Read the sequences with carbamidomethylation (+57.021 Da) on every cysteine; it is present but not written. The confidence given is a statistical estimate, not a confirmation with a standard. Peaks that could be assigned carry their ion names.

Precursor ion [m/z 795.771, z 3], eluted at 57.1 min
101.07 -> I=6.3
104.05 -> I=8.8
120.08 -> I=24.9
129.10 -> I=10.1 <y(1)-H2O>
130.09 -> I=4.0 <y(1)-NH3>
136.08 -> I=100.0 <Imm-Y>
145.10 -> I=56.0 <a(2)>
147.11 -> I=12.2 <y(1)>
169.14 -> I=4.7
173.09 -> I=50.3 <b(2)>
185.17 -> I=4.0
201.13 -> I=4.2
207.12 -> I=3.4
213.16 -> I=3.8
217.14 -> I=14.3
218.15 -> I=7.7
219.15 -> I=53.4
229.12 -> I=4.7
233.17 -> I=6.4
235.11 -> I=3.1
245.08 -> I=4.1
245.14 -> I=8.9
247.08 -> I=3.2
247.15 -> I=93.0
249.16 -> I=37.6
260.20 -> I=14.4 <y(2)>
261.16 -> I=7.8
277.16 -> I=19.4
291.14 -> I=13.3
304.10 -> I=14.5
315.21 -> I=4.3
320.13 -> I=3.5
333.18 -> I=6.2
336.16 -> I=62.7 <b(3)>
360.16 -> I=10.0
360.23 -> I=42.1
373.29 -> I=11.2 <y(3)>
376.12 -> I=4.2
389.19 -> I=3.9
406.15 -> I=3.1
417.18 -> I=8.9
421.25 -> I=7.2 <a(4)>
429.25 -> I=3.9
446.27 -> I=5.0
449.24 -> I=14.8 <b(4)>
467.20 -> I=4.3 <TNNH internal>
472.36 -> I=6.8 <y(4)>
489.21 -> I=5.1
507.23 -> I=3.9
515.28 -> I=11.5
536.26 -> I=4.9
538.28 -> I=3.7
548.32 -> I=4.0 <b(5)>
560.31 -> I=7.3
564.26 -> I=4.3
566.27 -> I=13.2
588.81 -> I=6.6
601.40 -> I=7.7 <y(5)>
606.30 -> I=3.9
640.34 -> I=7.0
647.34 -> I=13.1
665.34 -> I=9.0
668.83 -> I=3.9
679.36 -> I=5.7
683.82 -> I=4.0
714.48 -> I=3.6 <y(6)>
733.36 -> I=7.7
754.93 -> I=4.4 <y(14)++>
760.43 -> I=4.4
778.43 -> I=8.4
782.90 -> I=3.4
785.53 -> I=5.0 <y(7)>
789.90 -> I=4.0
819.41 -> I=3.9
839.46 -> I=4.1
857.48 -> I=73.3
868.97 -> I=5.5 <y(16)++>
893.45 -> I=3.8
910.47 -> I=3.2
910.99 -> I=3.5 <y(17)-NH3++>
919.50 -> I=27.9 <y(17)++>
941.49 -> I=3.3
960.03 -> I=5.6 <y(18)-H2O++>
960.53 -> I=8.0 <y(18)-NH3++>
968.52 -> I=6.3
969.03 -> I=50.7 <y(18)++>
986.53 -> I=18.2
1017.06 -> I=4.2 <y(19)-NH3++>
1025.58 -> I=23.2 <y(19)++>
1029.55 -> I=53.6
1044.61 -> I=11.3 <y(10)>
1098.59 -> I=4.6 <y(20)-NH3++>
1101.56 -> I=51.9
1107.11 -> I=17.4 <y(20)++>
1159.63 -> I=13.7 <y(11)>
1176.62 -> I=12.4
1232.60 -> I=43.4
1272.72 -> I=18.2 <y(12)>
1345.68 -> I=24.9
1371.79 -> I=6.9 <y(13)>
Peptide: TAYIVTNNHVIDGSDAIEVILK
Assignment confidence: firm, 99%
Calculated mass: 2384.2587 Da
Intensity explained: 40%
Bonds covered: 17 of 21
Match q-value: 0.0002
Source protein: Trypsin-like peptidase domain-containing protein (RAK27_14345, A0AAW9KCJ5)
Neutral mass: 2384.291 Da
Order not fixed by the main ion series: T1-A2, G13-D15

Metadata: Conditions of this sample: material: bacterial cells; medium: meat simulation medium; time: exponential growth phase. Proteins were digested with trypsin. The instrument in this experiment was Q Exactive HF-X; ions were fragmented by HCD.